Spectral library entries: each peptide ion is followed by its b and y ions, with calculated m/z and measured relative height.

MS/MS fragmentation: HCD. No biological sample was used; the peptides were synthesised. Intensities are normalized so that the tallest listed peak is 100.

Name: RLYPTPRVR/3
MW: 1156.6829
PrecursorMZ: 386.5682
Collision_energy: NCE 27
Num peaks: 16
175.12 88 y1
264.17 16 y4^2+
265.66 5 b4^2+
270.19 11 b2
274.19 9 y2
363.22 23 y6^2+
433.26 100 b3
442.76 18 b7^2+
444.76 31 y7^2+
492.29 12 b8^2+
501.30 35 y8^2+
527.34 16 y4
530.31 10 b4
631.36 10 b5
725.44 13 y6
888.51 5 y7

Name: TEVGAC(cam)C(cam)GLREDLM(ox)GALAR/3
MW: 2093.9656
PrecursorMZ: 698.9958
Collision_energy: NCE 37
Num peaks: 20
175.12 32 y1
231.10 100 b2
246.16 5 y2
330.17 3 b3
359.24 4 y3
430.28 3 y4
487.30 13 y5
574.30 2 y10^2+
630.84 2 y11^2+
634.33 3 y6
659.35 6 y12^2+
731.33 3 b13^2+
739.37 8 y13^2+
747.42 5 y7
819.38 13 y14^2+
854.90 7 y15^2+
883.41 36 y16^2+
925.42 2 b17^2+
932.94 14 y17^2+
1104.49 3 b10

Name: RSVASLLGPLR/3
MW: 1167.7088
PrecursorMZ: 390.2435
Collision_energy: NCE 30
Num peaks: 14
175.12 15 y1
193.13 11 y3^2+
221.64 3 y4^2+
278.18 2 y5^2+
288.20 5 y2
343.21 5 b3
385.26 23 y3
414.25 8 b4
442.28 100 y4
501.28 47 b5
555.36 42 y5
614.36 64 b6
668.45 2 y6
727.45 2 b7